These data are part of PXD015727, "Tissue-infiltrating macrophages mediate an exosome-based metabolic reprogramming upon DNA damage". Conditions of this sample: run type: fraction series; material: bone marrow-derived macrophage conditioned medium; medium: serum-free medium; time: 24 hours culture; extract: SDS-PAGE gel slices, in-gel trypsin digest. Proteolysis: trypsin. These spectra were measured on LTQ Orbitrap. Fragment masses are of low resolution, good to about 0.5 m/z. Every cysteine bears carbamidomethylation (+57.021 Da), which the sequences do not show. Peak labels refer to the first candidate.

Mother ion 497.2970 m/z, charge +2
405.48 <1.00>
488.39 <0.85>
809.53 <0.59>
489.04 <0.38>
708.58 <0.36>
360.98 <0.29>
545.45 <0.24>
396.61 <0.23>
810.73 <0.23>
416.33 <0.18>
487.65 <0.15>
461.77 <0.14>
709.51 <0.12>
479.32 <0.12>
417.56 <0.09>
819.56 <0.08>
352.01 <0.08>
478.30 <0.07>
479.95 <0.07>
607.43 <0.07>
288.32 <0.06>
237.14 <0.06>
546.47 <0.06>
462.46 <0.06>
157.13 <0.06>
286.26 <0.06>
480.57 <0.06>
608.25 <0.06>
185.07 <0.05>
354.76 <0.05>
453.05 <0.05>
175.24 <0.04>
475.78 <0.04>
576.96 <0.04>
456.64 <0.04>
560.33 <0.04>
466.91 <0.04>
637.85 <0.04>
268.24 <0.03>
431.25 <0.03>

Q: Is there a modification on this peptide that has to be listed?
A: No, nothing to report.

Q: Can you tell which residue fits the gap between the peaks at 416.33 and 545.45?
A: Gap 129.12: glutamate (E), residue mass 129.04.

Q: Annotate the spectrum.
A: 175.24 is y_1, 288.32 is y_2, 416.33 is y_3, 545.45 is y_4, 708.58 is y_5, 354.76 is y_5++, 809.53 is y_6, 405.48 is y_6++, 461.77 is y_7++, 185.07 is b_2, 286.26 is b_3, 819.56 is b_7, 268.24 is b_3-H2O, 431.25 is b_4-H2O, 560.33 is b_5-H2O, 488.39 is parent-H2O++, 546.47 is y_4 M+1, 709.51 is y_5 M+1, 810.73 is y_6 M+1

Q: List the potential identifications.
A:
* ALTYEKLR [99%]

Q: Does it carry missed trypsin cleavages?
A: After K6; 1 in total.

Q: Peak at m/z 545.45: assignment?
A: m/z 545.45 represents y_4, namely the last 4 residues (EKLR), charge 1+.

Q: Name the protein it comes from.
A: Serpin B8 (Serpinb8, O08800), residues 244 to 251 (other genes whose proteins hold it: 1).